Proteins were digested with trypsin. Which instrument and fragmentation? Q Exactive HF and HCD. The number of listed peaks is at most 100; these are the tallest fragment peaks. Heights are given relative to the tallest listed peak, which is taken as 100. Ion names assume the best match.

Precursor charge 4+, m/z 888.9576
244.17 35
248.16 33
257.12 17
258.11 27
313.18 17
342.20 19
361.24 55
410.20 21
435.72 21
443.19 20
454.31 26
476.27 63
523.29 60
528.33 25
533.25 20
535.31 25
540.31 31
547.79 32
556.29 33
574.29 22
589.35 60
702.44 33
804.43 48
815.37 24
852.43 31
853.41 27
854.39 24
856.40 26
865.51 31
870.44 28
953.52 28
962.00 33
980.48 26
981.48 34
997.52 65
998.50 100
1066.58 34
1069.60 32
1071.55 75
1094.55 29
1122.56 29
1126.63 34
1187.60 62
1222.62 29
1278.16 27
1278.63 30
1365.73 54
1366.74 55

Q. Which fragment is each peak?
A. {"y2": 248.16, "internal EQ": 258.11, "b3": 313.18, "internal LID": 342.20, "y3": 361.24, "b4-17": 410.20, "y4": 476.27, "b5-17": 523.29, "b5": 540.31, "y5": 589.35, "y6": 702.44, "y14(2+)": 804.43, "y22(3+)": 852.43, "b8-17": 853.41, "y7": 865.51, "b8": 870.44, "y16(2+)": 962.00, "b9-18": 980.48, "b9-17": 981.48, "y17(2+)": 997.52, "b9": 998.50, "y9": 1066.58, "b19(2+)": 1094.55, "y22(2+)": 1278.16, "y12": 1365.73, "y12 iso1": 1366.74}

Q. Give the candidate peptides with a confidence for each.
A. {"QALNLSNEQLAETFAEWNKGELNSYLIDITK": "near certain"}